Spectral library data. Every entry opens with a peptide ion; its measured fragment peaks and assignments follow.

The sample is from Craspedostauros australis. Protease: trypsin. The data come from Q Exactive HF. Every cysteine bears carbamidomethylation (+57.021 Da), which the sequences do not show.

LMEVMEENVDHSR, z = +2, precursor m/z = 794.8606
115.430 [18]
120.081 [21]
129.102 [32]
136.076 [29]
165.520 [17]
169.133 [72]
175.119 [53] [y1]
183.112 [24]
196.693 [19]
201.123 [30]
215.137 [29]
216.411 [94]
217.137 [82] [a2]
244.091 [22] [internal-EN]
245.131 [89] [b2]
262.151 [30] [y2]
289.583 [20]
298.021 [25]
314.730 [29]
361.183 [41]
374.174 [86] [b3]
399.209 [50] [y3]
473.239 [31] [b4]
514.240 [33] [y4]
608.269 [26] [y10++]
616.180 [21]
727.351 [30] [y6]
751.391 [33]
785.880 [38]
813.476 [54]
827.460 [52]
856.380 [57] [y7]
985.428 [66] [y8]
986.454 [28]
1116.460 [100] [y9]
1215.533 [46] [y10]
1344.589 [44] [y11]
How sure: high

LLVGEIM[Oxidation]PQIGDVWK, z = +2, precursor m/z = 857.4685
120.081 [21]
129.102 [12] [y1-H2O]
136.076 [18]
138.056 [9]
147.113 [13] [y1]
155.119 [8]
199.181 [35] [a2]
205.095 [7]
206.710 [7]
215.138 [10]
227.176 [64] [b2]
229.616 [10]
255.232 [14]
278.126 [8]
300.156 [15] [internal-GEI]
333.192 [18] [y2]
364.485 [11]
371.232 [11]
391.206 [13]
399.224 [15] [internal-LVGE]
413.240 [10]
512.310 [16] [b5]
546.263 [12]
604.305 [22] [y5]
622.306 [10]
626.345 [9]
717.386 [9] [y6]
794.351 [10]
796.384 [9]
809.422 [9]
825.960 [11]
893.468 [15]
942.508 [100] [y8]
975.440 [11]
1025.530 [16]
1089.534 [19] [y9]
1091.527 [12]
1202.612 [12] [y10]
1203.596 [12]
1324.651 [11]
1325.676 [11]
1346.528 [9]
1388.678 [16] [y12]
1389.693 [20] [y12 iso1]
How sure: high

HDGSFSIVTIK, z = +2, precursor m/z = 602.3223
84.081 [21] [imm(K-NH3)]
86.097 [62] [imm(L/I)]
102.055 [6]
110.071 [100] [imm(H)]
120.081 [15] [imm(F)]
129.102 [27] [y1-H2O]
130.086 [17] [y1-NH3]
136.075 [9]
138.067 [6]
147.113 [38] [y1]
175.119 [8]
178.129 [4]
181.108 [9]
183.113 [6] [internal-SI-H2O]
187.070 [6]
201.123 [29] [internal-SI]
215.139 [13] [internal-TI]
229.118 [5]
243.134 [7]
253.094 [52] [b2]
260.197 [18] [y2]
300.887 [4]
302.521 [7]
361.244 [23] [y3]
395.246 [4] [y7-H2O++]
397.146 [6] [b4]
403.233 [6]
422.206 [7] [b8++]
460.309 [9] [y4]
463.721 [8] [b9-H2O++]
464.226 [8] [b9-H2O++ iso1]
472.728 [6] [b9++]
492.236 [6]
593.312 [15] [prec-H2O++]
613.228 [5]
631.247 [8] [b6]
726.322 [7] [b7-H2O]
744.330 [17] [b7]
774.427 [6]
843.398 [14] [b8]
848.405 [10]
861.460 [14]
926.433 [16] [b9-H2O]
944.448 [11] [b9]
951.544 [19] [y9]
961.536 [10]
977.458 [12]
1061.631 [5]
1066.572 [27] [y10]
1076.579 [7]
How sure: high

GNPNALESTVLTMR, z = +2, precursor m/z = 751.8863
120.081 [21]
124.198 [7]
127.087 [9]
129.102 [18]
136.076 [10]
137.236 [7]
147.113 [17]
167.082 [10]
172.073 [10] [b2]
175.119 [32] [y1]
186.087 [10] [internal-NA]
210.589 [8]
212.103 [50] [internal-NP]
217.136 [15]
217.162 [26]
276.157 [9]
283.140 [49] [internal-PNA]
313.234 [8]
332.159 [9]
333.396 [9]
345.225 [13]
351.202 [21]
366.139 [13] [b4-NH3]
407.208 [11] [y3]
437.177 [21] [b5-NH3]
444.295 [9]
462.235 [10]
520.291 [17] [y4]
550.258 [9] [b6-NH3]
589.241 [8]
657.346 [8] [y12-H2O++]
666.351 [29] [y12++]
666.851 [31] [y12++ iso1]
687.383 [9]
688.382 [9]
720.406 [13] [y6]
730.417 [10]
730.916 [14]
743.407 [15]
758.413 [23]
761.298 [11]
807.436 [66] [y7]
829.449 [27]
936.480 [100] [y8]
942.539 [14]
1049.565 [65] [y9]
1120.602 [39] [y10]
1234.649 [26] [y11]
How sure: high